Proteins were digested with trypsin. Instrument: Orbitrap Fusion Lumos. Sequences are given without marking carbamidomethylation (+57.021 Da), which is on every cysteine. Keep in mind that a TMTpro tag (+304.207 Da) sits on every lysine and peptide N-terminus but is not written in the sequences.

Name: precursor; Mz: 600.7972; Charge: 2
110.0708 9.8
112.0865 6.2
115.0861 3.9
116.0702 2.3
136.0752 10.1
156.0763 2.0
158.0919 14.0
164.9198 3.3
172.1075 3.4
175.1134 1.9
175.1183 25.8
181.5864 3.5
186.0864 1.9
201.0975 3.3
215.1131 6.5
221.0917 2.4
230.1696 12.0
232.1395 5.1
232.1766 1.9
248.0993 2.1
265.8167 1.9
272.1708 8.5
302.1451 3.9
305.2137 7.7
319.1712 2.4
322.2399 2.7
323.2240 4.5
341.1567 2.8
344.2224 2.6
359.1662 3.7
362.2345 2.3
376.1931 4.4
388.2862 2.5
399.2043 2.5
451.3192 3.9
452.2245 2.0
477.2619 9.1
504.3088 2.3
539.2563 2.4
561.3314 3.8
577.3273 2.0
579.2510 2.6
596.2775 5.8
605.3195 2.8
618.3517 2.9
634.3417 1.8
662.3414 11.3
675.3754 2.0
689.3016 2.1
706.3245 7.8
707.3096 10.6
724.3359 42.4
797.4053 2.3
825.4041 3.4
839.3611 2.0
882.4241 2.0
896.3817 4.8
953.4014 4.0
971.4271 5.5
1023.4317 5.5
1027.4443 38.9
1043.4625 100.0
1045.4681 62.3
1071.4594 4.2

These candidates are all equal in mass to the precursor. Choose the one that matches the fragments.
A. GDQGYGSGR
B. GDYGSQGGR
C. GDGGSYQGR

A; GDQGYGSGR. In terms of matched b and y ions, the counts are 14 for A, 6 for B and 6 for C.

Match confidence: near certain, 99%
Interpreted peaks: 175.1183 = y1 +R, 232.1395 = y2 +G, 319.1712 = y3 +S, 376.1931 = y4 +G, 539.2563 = y5 +Y, 596.2775 = y6 +G, 724.3359 = y7 +Q, 839.3611 = y8 +D, 362.2345 = b1 +G, 477.2619 = b2 +D, 605.3195 = b3 +Q, 662.3414 = b4 +G, 825.4041 = b5 +Y, 882.4241 = b6 +G, 158.0919 = y1-NH3, 215.1131 = y2-NH3, 302.1451 = y3-NH3, 359.1662 = y4-NH3, 579.2510 = y6-NH3, 706.3245 = y7-H2O, 707.3096 = y7-NH3, 577.3273 = a3, 634.3417 = a4, 797.4053 = a5, 112.0865 = imm(R-NH3), 136.0752 = imm(Y), 305.2137 = cleaved tag